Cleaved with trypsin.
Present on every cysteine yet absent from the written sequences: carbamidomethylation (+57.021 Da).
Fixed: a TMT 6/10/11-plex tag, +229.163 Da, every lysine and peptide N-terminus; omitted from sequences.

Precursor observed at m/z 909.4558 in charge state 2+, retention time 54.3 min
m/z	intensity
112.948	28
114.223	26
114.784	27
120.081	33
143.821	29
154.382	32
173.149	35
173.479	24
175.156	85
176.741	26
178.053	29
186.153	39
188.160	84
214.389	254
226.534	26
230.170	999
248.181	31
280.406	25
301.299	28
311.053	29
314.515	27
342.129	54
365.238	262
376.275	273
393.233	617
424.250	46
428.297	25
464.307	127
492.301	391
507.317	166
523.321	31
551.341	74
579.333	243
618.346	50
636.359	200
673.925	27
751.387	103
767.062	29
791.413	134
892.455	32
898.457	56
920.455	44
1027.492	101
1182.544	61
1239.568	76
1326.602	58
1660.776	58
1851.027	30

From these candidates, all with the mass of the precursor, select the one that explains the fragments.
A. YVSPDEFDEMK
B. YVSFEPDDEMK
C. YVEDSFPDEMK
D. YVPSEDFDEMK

Result: A, YVSPDEFDEMK. Totals of matched b and y ions: 14 for A, 10 for B, 8 for C and 10 for D.

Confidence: 0.99
Fragment ions:
immonium F: 120.081
intact tag: 230.170
int. PDE: 342.129
a1: 365.238
y1: 376.275
b1: 393.233
a2: 464.307
b2: 492.301
y2: 507.317
a3: 551.341
b3: 579.333
y3-H2O: 618.346
y3: 636.359
y4: 751.387
b5: 791.413
a6: 892.455
y5: 898.457
b6: 920.455
y6: 1027.492
b8: 1182.544
y8: 1239.568
y9: 1326.602